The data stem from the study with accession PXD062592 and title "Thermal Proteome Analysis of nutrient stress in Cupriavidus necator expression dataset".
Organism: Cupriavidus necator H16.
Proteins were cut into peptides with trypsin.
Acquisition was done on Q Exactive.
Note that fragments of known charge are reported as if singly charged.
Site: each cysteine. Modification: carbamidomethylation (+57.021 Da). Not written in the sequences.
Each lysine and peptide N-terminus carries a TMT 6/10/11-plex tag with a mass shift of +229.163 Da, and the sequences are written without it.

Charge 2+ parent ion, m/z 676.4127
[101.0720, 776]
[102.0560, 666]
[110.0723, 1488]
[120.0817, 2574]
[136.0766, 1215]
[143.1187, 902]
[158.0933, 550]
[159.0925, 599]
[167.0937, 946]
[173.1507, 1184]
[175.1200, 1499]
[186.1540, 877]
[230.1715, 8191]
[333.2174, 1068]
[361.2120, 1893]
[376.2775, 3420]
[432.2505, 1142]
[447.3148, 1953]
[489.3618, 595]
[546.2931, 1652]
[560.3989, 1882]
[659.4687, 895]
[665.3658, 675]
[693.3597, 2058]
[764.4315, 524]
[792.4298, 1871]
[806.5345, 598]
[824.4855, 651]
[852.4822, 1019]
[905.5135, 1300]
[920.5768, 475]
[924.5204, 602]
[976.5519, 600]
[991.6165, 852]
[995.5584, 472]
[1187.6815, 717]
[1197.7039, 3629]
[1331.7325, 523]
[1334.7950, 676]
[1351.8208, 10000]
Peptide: MANFVLAK
Assignment confidence: confident, 99%
Alternative assignments: n/a
Modified residues: only the fixed ones | Chemical formula: C57[13C]8H108N12[15N]2O14S | Precursor mass error: +0.7 ppm | Bonds covered: 7 of 7 | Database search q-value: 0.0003 | Protein match: ABC-type transporter, periplasmic component (H16_A2383, Q0K943) | Position in protein: 156-163 | Taxon: Cupriavidus necator | Observed mass: 1350.811 Da | Order taken from the database: none
Identified fragments: 120.0817 = F immonium, 230.1715 = cleaved tag, 333.2174 = a1, 361.2120 = b1, 376.2775 = y1, 432.2505 = b2, 447.3148 = y2, 546.2931 = b3, 560.3989 = y3, 659.4687 = y4, 665.3658 = a4, 693.3597 = b4, 764.4315 = a5, 792.4298 = b5, 806.5345 = y5, 905.5135 = b6, 920.5768 = y6, 976.5519 = b7, 991.6165 = y7, 1351.8208 = precursor